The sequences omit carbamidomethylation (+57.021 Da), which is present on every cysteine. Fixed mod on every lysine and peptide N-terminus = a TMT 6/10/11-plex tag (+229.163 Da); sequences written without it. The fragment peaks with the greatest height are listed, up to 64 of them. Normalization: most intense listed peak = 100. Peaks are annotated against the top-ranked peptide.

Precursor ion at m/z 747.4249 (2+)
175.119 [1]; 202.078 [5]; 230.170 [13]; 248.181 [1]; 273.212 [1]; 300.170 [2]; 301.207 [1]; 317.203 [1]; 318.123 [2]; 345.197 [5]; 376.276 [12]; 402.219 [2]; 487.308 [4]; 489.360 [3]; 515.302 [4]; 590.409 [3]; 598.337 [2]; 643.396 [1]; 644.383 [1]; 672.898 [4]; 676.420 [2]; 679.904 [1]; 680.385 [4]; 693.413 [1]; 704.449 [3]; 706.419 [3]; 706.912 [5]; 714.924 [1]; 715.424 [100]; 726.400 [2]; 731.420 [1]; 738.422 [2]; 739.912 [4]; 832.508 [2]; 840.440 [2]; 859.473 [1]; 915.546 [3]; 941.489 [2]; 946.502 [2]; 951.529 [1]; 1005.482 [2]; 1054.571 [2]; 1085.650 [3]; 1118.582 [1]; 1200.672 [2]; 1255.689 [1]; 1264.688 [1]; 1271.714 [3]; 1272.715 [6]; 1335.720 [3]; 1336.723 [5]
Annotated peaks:
  376.276 y1 +K
  489.360 y2 +I
  590.409 y3 +T
  704.449 y4 +N
  832.508 y5 +Q
  345.197 b1 +D
  402.219 b2 +G
  515.302 b3 +L
  1005.482 b7
  915.546 y6-CH4SO
  1085.650 y8-CH4SO
  598.337 b4-CH4SO
  726.400 b5-CH4SO
  840.440 b6-CH4SO
  941.489 b7-CH4SO
  1054.571 b8-CH4SO
  317.203 a1
  487.308 a3
  715.424 prec-CH4SO(2+)
  738.422 prec-H2O(2+)
  230.170 tag ion
Proposed sequence: DGLM[Oxidation]QNTIK
Confidence in the match: 0.99
PTMs: oxidation on M4
Calculated monoisotopic mass: 1492.8325 Da
Explained intensity: 72%
Backbone bonds with an ion: 8 of 8
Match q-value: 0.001
Protein match: Delta-aminolevulinic acid dehydratase (hemB, A0AAD1DWB5)
Protein positions: 96-104
Order not shown by the fragments: none

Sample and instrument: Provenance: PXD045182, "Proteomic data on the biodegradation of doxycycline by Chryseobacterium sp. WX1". This sample is of Chryseobacterium sp. P567 origin. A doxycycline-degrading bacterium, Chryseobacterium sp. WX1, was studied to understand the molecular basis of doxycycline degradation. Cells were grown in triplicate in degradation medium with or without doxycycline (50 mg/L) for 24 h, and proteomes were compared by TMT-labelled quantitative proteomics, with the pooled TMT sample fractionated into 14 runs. The sample: strain: WX1; material: cells; time: 24 h; medium: doxycycline degradation medium. Protease for the digest: trypsin. For these measurements the instrument was Orbitrap Exploris 480 and fragmentation was done by HCD.